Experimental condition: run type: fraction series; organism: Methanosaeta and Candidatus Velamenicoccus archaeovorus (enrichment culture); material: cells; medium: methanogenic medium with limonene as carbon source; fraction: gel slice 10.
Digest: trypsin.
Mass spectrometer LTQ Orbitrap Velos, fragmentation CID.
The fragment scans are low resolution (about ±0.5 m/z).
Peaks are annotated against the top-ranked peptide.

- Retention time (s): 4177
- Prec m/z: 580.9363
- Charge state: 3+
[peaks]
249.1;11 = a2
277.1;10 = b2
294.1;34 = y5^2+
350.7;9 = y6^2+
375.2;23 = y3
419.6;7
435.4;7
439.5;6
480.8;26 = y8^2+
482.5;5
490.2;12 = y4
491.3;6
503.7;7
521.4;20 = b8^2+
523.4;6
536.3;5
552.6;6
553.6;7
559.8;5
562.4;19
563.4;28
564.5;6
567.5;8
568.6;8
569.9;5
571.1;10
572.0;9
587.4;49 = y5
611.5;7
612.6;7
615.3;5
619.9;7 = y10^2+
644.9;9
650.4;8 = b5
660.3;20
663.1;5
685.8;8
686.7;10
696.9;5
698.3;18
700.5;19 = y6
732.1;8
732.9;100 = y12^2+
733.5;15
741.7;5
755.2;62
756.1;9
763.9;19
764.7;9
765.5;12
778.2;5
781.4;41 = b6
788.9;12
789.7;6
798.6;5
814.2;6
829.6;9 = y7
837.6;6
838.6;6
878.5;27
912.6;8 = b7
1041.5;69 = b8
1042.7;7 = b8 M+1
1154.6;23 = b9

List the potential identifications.
LYPEFMMELPDAER
ID confidence: 0.99